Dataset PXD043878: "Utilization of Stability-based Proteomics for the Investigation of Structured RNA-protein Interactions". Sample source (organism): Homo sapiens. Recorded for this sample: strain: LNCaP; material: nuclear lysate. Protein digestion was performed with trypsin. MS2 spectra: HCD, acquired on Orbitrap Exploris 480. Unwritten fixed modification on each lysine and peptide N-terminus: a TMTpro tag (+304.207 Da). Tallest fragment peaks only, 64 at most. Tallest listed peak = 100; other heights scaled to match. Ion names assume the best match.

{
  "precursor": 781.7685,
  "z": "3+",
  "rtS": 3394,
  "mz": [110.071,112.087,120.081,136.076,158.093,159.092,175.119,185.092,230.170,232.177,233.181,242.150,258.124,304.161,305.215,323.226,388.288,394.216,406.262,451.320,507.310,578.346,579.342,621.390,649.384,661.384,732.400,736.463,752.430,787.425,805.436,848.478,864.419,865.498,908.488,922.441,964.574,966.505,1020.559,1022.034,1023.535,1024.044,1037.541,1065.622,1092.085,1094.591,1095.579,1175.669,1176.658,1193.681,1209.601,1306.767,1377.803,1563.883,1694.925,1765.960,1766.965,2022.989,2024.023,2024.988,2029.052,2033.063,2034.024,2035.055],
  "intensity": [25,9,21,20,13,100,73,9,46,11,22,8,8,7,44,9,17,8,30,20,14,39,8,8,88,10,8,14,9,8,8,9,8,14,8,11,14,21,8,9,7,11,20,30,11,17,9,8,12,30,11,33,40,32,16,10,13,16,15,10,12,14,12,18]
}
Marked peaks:
- 175.119: y1
- 304.161: y2
- 736.463: y3
- 964.574: y5
- 1065.622: y6
- 1193.681: y7
- 1306.767: y8
- 1377.803: y9
- 1563.883: y10
- 1694.925: y11
- 1765.960: y12
- 406.262: b1
- 507.310: b2
- 578.346: b3
- 649.384: b4
- 966.505: b6
- 1037.541: b7
- 158.093: y1-NH3
- 848.478: y4-NH3
- 1175.669: y7-H2O
- 1176.658: y7-NH3
- 621.390: a4
- 242.150: internal-LQ
- 258.124: internal-WA
- 112.087: immonium R-NH3
- 159.092: immonium W
- 305.215: intact tag
- 1766.965: y12 iso1
Candidates, best first:
#1 TTAAMWALQTVEKER, very high
Molecular formula: C91[13C]14H173N23[15N]4O30S; Calculated monoisotopic mass: 2342.2913 Da; Mass error: -3.3 ppm; Explained intensity: 61%; Cleavages seen: 13 of 14; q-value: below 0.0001; From protein: Transmembrane protein 205 (TMEM205, Q6UW68); Observed mass: 2342.284 Da; Order taken from the database: V11-E12